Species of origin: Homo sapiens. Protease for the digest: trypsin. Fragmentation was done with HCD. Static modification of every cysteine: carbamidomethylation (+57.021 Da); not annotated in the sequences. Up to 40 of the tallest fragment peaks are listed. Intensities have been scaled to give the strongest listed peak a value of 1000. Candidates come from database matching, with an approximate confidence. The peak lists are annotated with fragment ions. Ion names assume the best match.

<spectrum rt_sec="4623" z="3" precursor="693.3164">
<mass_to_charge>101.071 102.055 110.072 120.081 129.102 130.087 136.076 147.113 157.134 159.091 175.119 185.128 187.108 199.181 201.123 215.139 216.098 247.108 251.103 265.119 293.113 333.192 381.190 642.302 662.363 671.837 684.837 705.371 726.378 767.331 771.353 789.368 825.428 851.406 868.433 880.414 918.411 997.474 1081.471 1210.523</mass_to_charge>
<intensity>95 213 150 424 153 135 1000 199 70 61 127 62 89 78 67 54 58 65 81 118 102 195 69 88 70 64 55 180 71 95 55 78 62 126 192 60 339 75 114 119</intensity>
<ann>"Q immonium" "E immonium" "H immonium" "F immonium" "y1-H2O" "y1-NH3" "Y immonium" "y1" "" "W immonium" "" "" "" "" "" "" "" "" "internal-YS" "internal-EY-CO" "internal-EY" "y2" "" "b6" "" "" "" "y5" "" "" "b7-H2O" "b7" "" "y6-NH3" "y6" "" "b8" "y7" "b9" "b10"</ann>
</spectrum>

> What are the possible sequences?
FAQHGTFEYEYSQ(deam)RWK
How sure: high, 90%
Competing matches: FAQHGTFEYEYSQR(cit)WK (very low, 10%)
The fragments leave the site open.

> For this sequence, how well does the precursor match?
m/z (calc) = 693.3183; error = -2.7 ppm.

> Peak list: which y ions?
y1, y2, y5, y6 and y7.

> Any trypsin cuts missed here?
Yes; the enzyme missed 1, after R14.